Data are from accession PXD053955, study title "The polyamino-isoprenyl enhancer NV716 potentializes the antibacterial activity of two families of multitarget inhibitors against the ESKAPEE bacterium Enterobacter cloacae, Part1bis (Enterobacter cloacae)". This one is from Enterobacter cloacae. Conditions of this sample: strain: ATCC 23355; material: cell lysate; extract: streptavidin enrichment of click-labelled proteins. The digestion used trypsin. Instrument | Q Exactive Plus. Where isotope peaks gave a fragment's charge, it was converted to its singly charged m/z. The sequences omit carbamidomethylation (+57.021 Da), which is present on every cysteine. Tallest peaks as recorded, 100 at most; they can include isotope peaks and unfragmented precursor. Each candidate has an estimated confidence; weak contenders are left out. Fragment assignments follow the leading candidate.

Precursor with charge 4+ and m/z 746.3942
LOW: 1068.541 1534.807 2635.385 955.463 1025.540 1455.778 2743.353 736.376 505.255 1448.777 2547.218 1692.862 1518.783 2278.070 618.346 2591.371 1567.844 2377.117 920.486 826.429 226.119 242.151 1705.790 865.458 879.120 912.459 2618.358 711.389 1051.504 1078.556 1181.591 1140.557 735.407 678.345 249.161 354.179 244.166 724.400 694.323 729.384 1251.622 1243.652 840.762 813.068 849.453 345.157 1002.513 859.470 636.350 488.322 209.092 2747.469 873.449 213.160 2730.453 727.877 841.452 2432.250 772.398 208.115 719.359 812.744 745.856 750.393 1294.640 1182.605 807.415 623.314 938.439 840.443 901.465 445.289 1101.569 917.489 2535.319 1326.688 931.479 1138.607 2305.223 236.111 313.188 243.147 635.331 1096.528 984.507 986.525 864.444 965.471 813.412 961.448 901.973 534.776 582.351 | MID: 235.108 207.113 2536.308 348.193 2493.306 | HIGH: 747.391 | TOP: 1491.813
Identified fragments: 445.289 y3 +VK[+43.0058]R, 582.351 y4 +H, 711.389 y5 +E, 826.429 y6 +D, 955.463 y7 +E, 1068.541 y8 +L, 534.776 y8^2+, 1534.807 y12, 1692.862 y14 +GT, 2536.308 y22, 2635.385 y23 +V, 879.120 y23^3+, 235.108 b2 +AY, 348.193 b3 +I, 719.359 b7, 1448.777 b14, 901.465 b17^2+ +PQQ, 938.439 y7-NH3, 1051.504 y8-NH3, 2432.250 y21-NH3, 2618.358 y23-NH3, 2730.453 y24-H2O, 207.113 a2, 354.179 internal PQQ, 208.115 a2 13C, 236.111 b2 13C, 901.973 b17^2+ 13C
Top hit: AYIVSQGHLIAHGTPQQILEDEHVK[+43.0058]R [90%]
PTMs: carbamylation on K25
Share of listed intensity explained: 31%
Bond coverage: 13 of 25
Precursor neutral mass: 2981.548 Da
Order taken from the database: A1-Y2, S5-G7, H8-H12, G13-T14, P15-Q17, V24-R26